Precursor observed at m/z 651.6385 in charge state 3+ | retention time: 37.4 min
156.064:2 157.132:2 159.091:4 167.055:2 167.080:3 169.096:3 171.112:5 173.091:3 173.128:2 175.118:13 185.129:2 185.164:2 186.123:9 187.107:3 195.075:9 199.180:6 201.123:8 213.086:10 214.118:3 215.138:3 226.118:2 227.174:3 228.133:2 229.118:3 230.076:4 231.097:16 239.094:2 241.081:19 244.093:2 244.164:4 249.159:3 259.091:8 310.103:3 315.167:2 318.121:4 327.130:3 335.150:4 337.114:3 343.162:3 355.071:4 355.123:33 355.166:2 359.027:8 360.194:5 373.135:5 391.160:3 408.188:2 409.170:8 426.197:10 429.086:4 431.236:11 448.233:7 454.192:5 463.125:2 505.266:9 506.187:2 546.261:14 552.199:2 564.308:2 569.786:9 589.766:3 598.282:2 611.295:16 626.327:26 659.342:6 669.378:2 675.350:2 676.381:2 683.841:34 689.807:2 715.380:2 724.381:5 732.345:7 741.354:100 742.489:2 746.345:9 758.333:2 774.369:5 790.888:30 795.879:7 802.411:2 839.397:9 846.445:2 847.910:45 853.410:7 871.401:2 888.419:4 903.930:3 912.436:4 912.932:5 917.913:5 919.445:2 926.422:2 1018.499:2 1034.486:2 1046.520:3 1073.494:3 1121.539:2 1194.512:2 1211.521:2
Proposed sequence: EENVDDIERELYIC[Carbamidomethyl]R
Confidence in the match: 99%
Chemical formula: C81H129N23O31S; Theoretical neutral mass: 1951.8946 Da; Precursor mass error: -0.5 ppm; Intensity explained: 64%; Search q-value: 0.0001; Observed mass: 1951.894 Da
Assigned peaks:
175.12 y1 +R
335.15 y2 +C[Carbamidomethyl]
448.23 y3 +I
611.30 y4 +Y
724.38 y5 +L
505.27 y7(2+) +RE
569.79 y8(2+) +E
626.33 y9(2+) +I
683.84 y10(2+) +D
741.35 y11(2+) +D
790.89 y12(2+) +V
847.91 y13(2+) +N
912.44 y14(2+) +E
259.09 b2 +EE
373.14 b3 +N
318.12 y2-NH3
1121.54 y8-NH3
732.35 y11-H2O(2+)
839.40 y13-NH3(2+)
241.08 b2-H2O
355.12 b3-H2O
454.19 b4-H2O
1211.52 b10-H2O
231.10 a2
186.12 internal NV-CO
201.12 internal DI-CO
214.12 internal NV
229.12 internal DI
244.09 internal EN
343.16 internal ENV
912.93 y14(2+) isotope

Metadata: The material is from Nicotiana benthamiana. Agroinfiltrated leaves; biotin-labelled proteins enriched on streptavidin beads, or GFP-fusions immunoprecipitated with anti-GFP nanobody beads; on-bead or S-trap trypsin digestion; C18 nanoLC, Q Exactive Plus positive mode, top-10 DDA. Sample details: material: leaf; treatment: biotin labelling; time: 2 h; extract: streptavidin enrichment of biotinylated proteins. The digest was prepared with trypsin. Fragmentation = HCD.